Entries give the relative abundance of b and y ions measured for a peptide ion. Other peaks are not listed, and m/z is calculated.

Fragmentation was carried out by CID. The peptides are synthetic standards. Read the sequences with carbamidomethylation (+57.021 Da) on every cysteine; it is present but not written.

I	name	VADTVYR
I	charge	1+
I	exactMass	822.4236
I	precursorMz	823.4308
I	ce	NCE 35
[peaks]
286.14	2% = b3
338.18	1% = y2
387.19	3% = b4
437.25	2% = y3
486.26	3% = b5
538.30	100% = y4
649.32	1% = b6
653.33	5% = y5

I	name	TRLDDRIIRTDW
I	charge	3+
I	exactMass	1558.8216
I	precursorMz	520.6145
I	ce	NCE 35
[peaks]
205.10	7% = y1
258.16	2% = b2
371.24	2% = b3
379.20	7% = b6 2+
435.74	32% = b7 2+
480.27	26% = y7 2+
486.27	80% = b4
492.29	11% = b8 2+
537.79	100% = y8 2+
577.27	2% = y4
595.30	5% = y9 2+
601.29	11% = b5
620.86	1% = b10 2+
651.84	9% = y10 2+
678.37	29% = b11 2+
690.36	4% = y5
803.44	5% = y6

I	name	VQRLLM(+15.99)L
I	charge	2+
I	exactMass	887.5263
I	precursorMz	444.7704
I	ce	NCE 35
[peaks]
132.10	2% = y1
228.13	14% = b2
279.14	45% = y2
305.71	2% = b5 2+
331.21	1% = y5 2+
379.22	100% = b6 2+
384.24	14% = b3
392.22	12% = y3
395.24	6% = y6 2+
497.32	15% = b4
505.31	8% = y4
610.40	69% = b5
661.41	42% = y5
757.44	14% = b6
789.47	6% = y6

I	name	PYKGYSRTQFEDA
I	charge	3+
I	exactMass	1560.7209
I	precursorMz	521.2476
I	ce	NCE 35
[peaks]
205.08	8% = y2
426.72	2% = b7 2+
477.25	4% = b8 2+
481.19	2% = y4
541.27	7% = b9 2+
614.81	21% = b10 2+
651.31	2% = y11 2+
679.33	100% = b11 2+
732.84	3% = y12 2+
736.84	83% = b12 2+

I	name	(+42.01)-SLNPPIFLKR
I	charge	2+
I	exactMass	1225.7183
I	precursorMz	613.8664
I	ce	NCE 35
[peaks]
243.13	2% = b2
303.21	1% = y2
338.73	3% = y5 2+
357.18	5% = b3
387.26	6% = y6 2+
416.30	2% = y3
435.78	100% = y7 2+
454.23	2% = b4
492.80	26% = y8 2+
549.35	13% = y9 2+
563.37	6% = y4
676.45	2% = y5
773.50	20% = y6
870.56	76% = y7
984.60	6% = y8

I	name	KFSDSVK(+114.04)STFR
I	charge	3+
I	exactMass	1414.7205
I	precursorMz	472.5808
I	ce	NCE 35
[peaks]
175.12	4% = y1
276.17	3% = b2
322.19	9% = y2
363.20	2% = b3
376.71	100% = y5 2+
423.24	18% = y3
426.24	14% = y6 2+
453.74	78% = b7 2+
478.23	6% = b4
497.25	5% = b8 2+
510.27	89% = y4
527.27	2% = y8 2+
547.78	6% = b9 2+
565.26	9% = b5
570.79	6% = y9 2+
621.31	2% = b10 2+
644.32	36% = y10 2+
664.33	51% = b6
752.40	19% = y5

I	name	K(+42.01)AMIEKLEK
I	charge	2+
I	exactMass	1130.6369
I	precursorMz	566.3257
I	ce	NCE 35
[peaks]
242.15	26% = b2
276.16	6% = y2
372.21	2% = b6 2+
373.19	46% = b3
389.24	10% = y3
428.75	2% = b7 2+
445.75	5% = y7 2+
481.27	4% = y8 2+
486.27	9% = b4
493.27	2% = b8 2+
517.33	25% = y4
615.32	13% = b5
646.38	36% = y5
743.41	5% = b6
759.46	47% = y6
856.50	18% = b7
890.50	100% = y7
961.54	19% = y8
985.54	40% = b8